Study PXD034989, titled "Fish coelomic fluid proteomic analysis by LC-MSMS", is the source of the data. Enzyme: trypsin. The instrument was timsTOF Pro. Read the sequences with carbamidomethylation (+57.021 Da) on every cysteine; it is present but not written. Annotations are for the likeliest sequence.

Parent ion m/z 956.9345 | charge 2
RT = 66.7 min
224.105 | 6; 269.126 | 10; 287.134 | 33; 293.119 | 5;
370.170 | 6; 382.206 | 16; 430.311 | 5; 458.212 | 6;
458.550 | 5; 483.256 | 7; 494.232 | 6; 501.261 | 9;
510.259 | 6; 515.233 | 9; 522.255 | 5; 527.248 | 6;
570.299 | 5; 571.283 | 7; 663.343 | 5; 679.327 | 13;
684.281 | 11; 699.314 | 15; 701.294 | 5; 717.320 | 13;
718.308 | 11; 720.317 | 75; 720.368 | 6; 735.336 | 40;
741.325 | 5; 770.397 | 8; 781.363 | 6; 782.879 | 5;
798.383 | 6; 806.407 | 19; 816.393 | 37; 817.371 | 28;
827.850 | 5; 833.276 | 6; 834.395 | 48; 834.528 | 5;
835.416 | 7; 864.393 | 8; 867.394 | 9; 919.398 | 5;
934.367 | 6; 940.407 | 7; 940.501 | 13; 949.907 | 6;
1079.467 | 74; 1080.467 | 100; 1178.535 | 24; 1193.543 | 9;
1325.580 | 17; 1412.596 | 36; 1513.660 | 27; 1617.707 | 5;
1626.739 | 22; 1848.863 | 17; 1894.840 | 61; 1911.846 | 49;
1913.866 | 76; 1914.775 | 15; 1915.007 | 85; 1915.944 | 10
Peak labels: 720.317 y6+, 1079.467 y9+, 834.395 b8+, 735.336 b7+, 816.393 b8-H2O+, 1412.596 y12+, 287.134 b3+, 817.371 b8-NH3+, 1513.660 y13+, 1178.535 y10+, 1626.739 y14+, 806.407 a8+, 1325.580 y11+, 382.206 b4-H2O+, 717.320 b7-H2O+, 718.308 b7-NH3+, 269.126 b3-H2O+, 1193.543 b11+, 501.261 b5+, 867.394 y7+, 770.397 b8-CH4SO+, 864.393 y15++, 571.283 b6-NH3+, 483.256 b5-H2O+, 494.232 y4+, 570.299 b6-H2O+
Sequence: ANTLTSM(+15.99)VPDFPESMEK
Confidence in the match: 0.99
Theoretical neutral mass: 1911.8594 Da
Error: -2.6 ppm
Share of listed intensity explained: 49%
Backbone bonds with an ion: 10 of 16
Protein match: Insulin like growth factor binding protein acid labile subunit (igfals, A0A8C9WZS8)
Protein positions: 486-502
Precursor neutral mass: 1911.854 Da